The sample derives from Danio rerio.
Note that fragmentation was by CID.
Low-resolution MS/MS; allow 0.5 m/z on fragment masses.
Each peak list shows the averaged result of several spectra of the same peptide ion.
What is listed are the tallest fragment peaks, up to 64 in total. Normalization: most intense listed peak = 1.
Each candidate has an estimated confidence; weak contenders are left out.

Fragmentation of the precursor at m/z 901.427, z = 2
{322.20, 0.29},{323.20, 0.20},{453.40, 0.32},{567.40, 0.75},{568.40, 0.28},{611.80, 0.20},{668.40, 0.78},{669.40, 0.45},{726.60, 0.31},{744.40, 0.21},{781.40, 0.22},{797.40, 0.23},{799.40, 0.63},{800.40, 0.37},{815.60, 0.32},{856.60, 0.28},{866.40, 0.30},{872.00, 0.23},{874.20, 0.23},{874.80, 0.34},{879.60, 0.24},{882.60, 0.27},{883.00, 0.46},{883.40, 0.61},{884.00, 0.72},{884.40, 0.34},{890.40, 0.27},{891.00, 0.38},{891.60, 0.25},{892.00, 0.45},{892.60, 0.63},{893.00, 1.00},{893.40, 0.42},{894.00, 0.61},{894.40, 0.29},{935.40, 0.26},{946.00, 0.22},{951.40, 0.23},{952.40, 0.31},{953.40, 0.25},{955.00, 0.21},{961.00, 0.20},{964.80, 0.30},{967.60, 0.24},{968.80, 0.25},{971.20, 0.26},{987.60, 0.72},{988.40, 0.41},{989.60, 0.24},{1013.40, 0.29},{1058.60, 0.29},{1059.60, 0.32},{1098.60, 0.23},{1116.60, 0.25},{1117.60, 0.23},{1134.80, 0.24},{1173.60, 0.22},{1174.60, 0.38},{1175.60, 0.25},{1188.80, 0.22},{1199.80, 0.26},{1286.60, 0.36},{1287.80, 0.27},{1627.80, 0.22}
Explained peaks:
ion	m/z
y2	322.20
y3	453.40
y4	567.40
y4 M+1	568.40
y5	668.40
b7-H2O	726.60
b7	744.40
y6-H2O	781.40
b8-H2O	797.40
y6	799.40
y6 M+1	800.40
b8	815.60
y7-H2O	882.60
precursor-H2O²⁺	892.60
y8	987.60
y8 M+1	988.40
y9	1058.60
b11-H2O	1116.60
b11	1134.80
y10	1173.60
y11	1286.60
b15	1627.80
Sequence: VSDTLLDASTMTNMFR (prob. 0.99)
Formula: C75H124N20O27S2
Calculated monoisotopic mass: 1800.8386 Da
Backbone bonds with an ion: 10 of 15
Order taken from the database: V1-L5, S9-T10